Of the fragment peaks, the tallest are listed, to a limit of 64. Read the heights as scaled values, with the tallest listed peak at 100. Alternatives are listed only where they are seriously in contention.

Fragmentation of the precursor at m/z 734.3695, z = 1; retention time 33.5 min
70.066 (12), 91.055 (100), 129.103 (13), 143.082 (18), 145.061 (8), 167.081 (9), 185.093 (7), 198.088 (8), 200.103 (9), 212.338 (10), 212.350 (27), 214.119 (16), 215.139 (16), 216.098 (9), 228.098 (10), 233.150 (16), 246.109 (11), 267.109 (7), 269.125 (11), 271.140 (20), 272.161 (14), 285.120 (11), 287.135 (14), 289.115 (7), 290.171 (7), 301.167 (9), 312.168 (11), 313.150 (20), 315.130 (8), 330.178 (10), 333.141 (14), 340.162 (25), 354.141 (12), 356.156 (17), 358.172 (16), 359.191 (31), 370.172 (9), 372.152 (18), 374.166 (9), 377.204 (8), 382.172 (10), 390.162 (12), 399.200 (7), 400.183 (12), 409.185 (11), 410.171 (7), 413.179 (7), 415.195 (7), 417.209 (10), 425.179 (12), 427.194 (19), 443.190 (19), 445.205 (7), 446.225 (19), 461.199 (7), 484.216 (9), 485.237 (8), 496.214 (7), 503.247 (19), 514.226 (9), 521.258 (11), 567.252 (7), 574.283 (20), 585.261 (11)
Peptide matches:
1) AAAGSSGTL [secure]
PTMs: none
Chemical formula: C29H51N9O13
Backbone bonds with an ion: 6 of 8
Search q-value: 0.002
Protein match: Androgen receptor (AR, P10275)
Organism: Homo sapiens
Residues whose order the peaks leave open: T8-L9
Fragment matches: 143.082: b2; 198.088: int. AGS-H2O; 200.103: int. AAG; 214.119: b3; 215.139: y2-H2O; 216.098: int. AGS; 228.098: int. SGT-H2O; 233.150: y2; 246.109: int. SGT; 271.140: b4; 272.161: y3-H2O; 287.135: int. AAGS; 289.115: int. GSSG; 290.171: y3; 330.178: a5; 333.141: int. SSGT; 340.162: b5-H2O; 358.172: b5; 359.191: y4-H2O; 377.204: y4; 417.209: a6; 427.194: b6-H2O; 445.205: b6; 446.225: y5-H2O; 484.216: b7-H2O; 503.247: y6-H2O; 521.258: y6; 574.283: y7-H2O; 585.261: b8-H2O

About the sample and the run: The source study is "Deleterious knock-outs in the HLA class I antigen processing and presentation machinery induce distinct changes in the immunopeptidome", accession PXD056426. Sample origin: Homo sapiens. The sample: strain: HAP1; material: cultured cells; extract: HLA class I immunopeptides (W6/32 immunoprecipitation). Digestion: none; peptides measured without protease treatment. MS/MS on Q Exactive HF, fragmentation by HCD.